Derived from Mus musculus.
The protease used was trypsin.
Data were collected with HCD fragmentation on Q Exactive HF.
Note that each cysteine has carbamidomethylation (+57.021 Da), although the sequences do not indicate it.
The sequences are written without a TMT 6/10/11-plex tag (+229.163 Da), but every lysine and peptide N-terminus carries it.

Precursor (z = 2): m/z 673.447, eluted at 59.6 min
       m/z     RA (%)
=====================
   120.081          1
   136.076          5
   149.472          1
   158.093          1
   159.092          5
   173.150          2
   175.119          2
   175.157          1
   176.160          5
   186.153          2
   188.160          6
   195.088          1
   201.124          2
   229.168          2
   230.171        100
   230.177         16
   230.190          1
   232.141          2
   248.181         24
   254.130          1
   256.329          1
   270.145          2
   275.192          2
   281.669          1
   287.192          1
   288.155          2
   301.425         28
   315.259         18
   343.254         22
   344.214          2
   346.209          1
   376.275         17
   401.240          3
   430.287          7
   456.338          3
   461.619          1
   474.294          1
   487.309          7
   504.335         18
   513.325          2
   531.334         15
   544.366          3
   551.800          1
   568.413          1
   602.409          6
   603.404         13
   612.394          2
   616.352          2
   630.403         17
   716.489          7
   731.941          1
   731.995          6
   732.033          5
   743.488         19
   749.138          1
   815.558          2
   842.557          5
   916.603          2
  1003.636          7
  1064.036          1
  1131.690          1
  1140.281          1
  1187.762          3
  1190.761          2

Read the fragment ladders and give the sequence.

The uncharged mass of the precursor at m/z 673.447 (2+) is 1344.879 Da.

y series read C-terminus first; origin at water plus a proton (19.018):
y1 376.275: +357.257 = K(+229.16)
y2 504.335: +128.060 = Q
y3 603.404: +99.069 = V
y4 716.489: +113.085 = L/I
y5 815.558: +99.069 = V
y6 916.603: +101.045 = T
y7 1003.636: +87.033 = S
Remainder from the last y ion to MH+: 342.25 = L/I with the terminal +229.16

b ladder from the N-terminus, baseline proton = 1.007:
b1 343.254: +342.247 = L/I with the terminal +229.16
b2 430.287: +87.033 = S
b3 531.334: +101.047 = T
b4 630.403: +99.069 = V
b5 743.488: +113.085 = L/I
b6 842.557: +99.069 = V
Mass difference, last b ion to MH+ minus H2O: 485.32 = a gap that fits K(+229.16) + Q (order open)

matched_peptide = ISTVLVQK; calculated_mass = 1344.875 Da. The ladders do not distinguish L from I.

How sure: very strong
Assigned peaks: 201.124 (internal TV), 230.171 (intact tag), 270.145 (internal STV-H2O), 288.155 (internal STV), 315.259 (a1+), 343.254 (b1+), 376.275 (y1+), 401.240 (internal STVL), 430.287 (b2+), 487.309 (y2-NH3+), 504.335 (y2+), 513.325 (b3-H2O+), 531.334 (b3+), 602.409 (a4+), 603.404 (y3+), 612.394 (b4-H2O+), 630.403 (b4+), 716.489 (y4+), 743.488 (b5+), 815.558 (y5+), 842.557 (b6+), 916.603 (y6+), 1003.636 (y7+)